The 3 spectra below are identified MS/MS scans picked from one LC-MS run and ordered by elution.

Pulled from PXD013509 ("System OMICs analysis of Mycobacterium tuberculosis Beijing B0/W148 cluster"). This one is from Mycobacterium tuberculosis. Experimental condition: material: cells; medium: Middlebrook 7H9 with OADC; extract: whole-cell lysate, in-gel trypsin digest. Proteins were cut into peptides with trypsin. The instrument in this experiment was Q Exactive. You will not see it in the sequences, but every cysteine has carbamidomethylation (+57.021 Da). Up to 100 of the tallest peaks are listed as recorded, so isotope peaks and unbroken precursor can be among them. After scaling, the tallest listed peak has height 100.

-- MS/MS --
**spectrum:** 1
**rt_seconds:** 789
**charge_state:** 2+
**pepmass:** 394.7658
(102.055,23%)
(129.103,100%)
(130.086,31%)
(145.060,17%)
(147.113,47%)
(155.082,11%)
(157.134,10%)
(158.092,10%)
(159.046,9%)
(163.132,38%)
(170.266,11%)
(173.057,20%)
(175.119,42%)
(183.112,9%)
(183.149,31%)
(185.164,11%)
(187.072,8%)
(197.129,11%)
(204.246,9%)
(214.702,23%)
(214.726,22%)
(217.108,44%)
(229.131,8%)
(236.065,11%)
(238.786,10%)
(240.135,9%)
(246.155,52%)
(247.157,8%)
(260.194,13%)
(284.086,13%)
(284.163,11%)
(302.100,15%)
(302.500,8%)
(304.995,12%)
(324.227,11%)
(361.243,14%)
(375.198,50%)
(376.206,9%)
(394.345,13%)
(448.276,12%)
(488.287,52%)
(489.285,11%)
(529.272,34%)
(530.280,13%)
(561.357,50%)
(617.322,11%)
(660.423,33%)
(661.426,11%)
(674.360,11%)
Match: KVLSTIK
Confidence: high
Alternative assignments: none
Elemental formula: C36H69N9O10
Theoretical neutral mass: 787.5167 Da
Precursor mass error: +0.4 ppm
Explained intensity: 31%
Neutral mass: 787.517 Da
Assignments: 129.103 -> y1-H2O, 130.086 -> y1-NH3, 147.113 -> y1, 260.194 -> y2, 324.227 -> b3-NH3, 361.243 -> y3, 448.276 -> y4, 561.357 -> y5, 660.423 -> y6, 661.426 -> y6 M+1

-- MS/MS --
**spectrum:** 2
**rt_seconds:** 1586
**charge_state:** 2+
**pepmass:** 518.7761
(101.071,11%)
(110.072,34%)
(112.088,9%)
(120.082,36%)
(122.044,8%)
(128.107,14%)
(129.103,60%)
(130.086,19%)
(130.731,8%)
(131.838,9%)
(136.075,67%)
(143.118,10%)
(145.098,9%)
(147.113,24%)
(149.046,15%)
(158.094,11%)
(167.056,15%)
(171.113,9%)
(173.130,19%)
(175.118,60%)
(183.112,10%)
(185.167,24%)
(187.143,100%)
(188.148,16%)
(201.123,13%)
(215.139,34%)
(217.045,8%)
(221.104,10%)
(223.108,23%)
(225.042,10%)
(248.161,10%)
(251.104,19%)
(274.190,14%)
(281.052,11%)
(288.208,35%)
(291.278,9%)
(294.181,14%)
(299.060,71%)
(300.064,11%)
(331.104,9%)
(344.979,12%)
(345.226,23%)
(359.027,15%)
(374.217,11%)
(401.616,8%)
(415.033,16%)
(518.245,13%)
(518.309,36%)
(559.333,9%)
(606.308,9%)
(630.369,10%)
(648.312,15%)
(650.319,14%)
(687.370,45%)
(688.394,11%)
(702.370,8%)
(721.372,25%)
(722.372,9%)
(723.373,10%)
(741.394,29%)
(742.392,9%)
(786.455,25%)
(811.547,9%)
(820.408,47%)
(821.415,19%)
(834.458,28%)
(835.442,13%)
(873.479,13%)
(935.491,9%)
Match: YSVGAVDAVR
Confidence: high
Alternative assignments: none
Elemental formula: C45H73N13O15
Theoretical neutral mass: 1035.5349 Da
Precursor mass error: +2.6 ppm
Explained intensity: 23%
Neutral mass: 1035.538 Da
Assignments: 112.088 -> immonium R-NH3, 136.075 -> immonium Y, 158.094 -> y1-NH3, 175.118 -> y1, 223.108 -> a2, 251.104 -> b2, 274.190 -> y2, 345.226 -> y3, 559.333 -> y5, 630.369 -> y6, 687.370 -> y7, 786.455 -> y8, 873.479 -> y9

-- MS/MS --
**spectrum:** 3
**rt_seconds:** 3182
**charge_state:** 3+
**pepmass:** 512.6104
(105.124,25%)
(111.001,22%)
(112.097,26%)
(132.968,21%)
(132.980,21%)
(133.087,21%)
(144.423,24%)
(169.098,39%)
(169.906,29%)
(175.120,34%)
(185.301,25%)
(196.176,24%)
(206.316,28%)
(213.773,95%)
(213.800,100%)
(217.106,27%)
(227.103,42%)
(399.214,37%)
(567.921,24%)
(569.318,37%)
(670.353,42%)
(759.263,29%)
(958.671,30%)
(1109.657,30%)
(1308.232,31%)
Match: VNPEAELLTAVSHR
Confidence: fairly high
Alternative assignments: none
Elemental formula: C66H110N20O22
Theoretical neutral mass: 1534.8104 Da
Precursor mass error: -0.6 ppm
Explained intensity: 17%
Neutral mass: 1534.809 Da
Assignments: 175.120 -> y1, 399.214 -> y3, 569.318 -> y5, 670.353 -> y6